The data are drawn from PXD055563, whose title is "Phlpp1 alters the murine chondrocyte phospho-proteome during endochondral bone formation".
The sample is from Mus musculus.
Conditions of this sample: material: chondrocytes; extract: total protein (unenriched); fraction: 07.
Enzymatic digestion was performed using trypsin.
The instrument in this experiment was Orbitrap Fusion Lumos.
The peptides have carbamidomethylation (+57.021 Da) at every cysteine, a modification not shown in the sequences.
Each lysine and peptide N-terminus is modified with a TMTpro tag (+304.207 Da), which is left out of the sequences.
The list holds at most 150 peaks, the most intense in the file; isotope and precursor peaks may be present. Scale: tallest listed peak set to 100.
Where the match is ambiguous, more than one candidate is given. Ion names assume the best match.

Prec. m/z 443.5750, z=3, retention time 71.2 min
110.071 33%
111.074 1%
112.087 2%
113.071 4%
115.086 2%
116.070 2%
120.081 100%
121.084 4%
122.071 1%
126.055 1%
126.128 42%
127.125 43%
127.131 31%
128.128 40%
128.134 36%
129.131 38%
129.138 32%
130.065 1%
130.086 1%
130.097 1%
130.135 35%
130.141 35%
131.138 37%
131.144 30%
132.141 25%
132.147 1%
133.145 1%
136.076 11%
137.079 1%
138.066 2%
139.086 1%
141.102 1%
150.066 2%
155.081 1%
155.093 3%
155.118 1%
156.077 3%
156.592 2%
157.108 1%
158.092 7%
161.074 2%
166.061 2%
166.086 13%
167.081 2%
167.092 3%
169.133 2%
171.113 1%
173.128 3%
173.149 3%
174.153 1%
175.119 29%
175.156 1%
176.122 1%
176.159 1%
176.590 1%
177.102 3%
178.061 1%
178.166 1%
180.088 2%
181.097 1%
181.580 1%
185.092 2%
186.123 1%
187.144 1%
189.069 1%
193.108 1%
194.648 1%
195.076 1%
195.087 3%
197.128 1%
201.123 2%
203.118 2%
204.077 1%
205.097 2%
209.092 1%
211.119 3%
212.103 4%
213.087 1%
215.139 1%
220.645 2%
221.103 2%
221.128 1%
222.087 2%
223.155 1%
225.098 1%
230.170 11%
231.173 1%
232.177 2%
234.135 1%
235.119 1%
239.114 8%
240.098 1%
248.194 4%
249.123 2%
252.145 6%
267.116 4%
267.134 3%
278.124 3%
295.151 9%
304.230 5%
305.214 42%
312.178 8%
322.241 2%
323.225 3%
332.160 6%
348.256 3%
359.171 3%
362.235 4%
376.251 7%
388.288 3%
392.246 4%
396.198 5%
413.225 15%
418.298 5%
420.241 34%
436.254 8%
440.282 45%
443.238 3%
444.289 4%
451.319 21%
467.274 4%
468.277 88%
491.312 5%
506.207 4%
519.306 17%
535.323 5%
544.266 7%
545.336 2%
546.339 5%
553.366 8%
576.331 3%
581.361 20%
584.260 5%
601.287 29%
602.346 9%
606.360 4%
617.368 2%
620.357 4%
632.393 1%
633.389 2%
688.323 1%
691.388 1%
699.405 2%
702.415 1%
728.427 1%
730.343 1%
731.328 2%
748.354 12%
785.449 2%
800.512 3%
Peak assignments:
175.119 → y1
312.178 → y2
156.592 → y2++
413.225 → y3
544.266 → y4
601.287 → y5
748.354 → y6
468.277 → b1
581.361 → b2
728.427 → b3
785.449 → b4
157.108 → y1-H2O
158.092 → y1-NH3
295.151 → y2-NH3
396.198 → y3-NH3
584.260 → y5-NH3
730.343 → y6-H2O
731.328 → y6-NH3
440.282 → a1
553.366 → a2
161.074 → int GM-CO
177.102 → int FG-CO
189.069 → int GM
205.097 → int FG
211.119 → int TH-CO
221.103 → int TH-H2O
239.114 → int TH
110.071 → imm H
112.087 → imm R-NH3
120.081 → imm F
136.076 → imm Y
305.214 → intact tag
126.128 → reporter
127.125 → reporter
127.131 → reporter
128.128 → reporter
128.134 → reporter
129.131 → reporter
129.138 → reporter
130.135 → reporter
130.141 → reporter
131.138 → reporter
131.144 → reporter
132.141 → reporter
132.147 → reporter
133.145 → reporter
111.074 → imm H isotope
121.084 → imm F isotope
137.079 → imm Y isotope
176.122 → y1 isotope
Candidates: {"YIFGMTHR": "99%"}
Modifications: only the fixed ones
Molecular formula: C55[13C]7H94N14[15N]2O14S
Monoisotopic mass: 1327.7032 Da
Mass error: +0.0 ppm
Matched intensity: 74%
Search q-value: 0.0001
Source protein: NADH dehydrogenase [ubiquinone] 1 alpha subcomplex subunit 9, mitochondrial (Ndufa9, Q9DC69)
Species: Mus musculus
Measured neutral mass: 1327.703 Da